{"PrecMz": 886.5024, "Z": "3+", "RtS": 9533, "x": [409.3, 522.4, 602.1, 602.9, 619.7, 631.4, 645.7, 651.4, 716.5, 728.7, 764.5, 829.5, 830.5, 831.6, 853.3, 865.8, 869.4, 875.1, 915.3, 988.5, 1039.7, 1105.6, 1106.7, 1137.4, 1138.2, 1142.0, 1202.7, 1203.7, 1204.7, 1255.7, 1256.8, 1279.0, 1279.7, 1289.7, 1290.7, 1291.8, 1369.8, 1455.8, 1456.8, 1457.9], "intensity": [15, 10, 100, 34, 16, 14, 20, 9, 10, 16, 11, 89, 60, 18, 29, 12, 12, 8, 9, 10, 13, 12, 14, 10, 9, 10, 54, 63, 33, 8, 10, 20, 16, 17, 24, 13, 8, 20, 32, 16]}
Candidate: [+229.1629]-FPELLPLSELSPPMLIEHPLR (0.99)
Modifications: a TMT 6/10/11-plex tag on the N-terminus; Theoretical neutral mass: 2656.4865 Da; Precursor mass error: -0.4 ppm; Cleavages seen: 11 of 20; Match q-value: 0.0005; Source protein: E3 ubiquitin-protein ligase UBR2 (UBR2, Q8IWV8); Species: Homo sapiens; Residues whose order the peaks leave open: F1-L4, P6-L7, S8-E9, P13-L15, P19-R21
Assigned peaks: 602.1 (y(10)^2+) | 829.5 (b(5)) | 830.5 (b(5) isotope) | 1202.7 (y(10)) | 1455.8 (b(11)) | 645.7 (y(11)^2+) | 1289.7 (y(11)) | 728.7 (b(11)^2+ or y(19)^3+) | 1039.7 (b(7)) | 1105.6 (y(9)) | 764.5 (y(6)) | 522.4 (y(4)) | 1137.4 (b(18)^2+) | 716.5 (b(4)) | 651.4 (y(5)) | 915.3 (y(16)^2+) | 1255.7 (b(9))

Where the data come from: The sample under study is from Homo sapiens. Conditions of this sample: fraction: 2. Proteins were digested with trypsin. The measurements used Orbitrap Fusion Lumos as the mass spectrometer and CID for fragmentation. Fragment masses are of low resolution, good to about 0.5 m/z.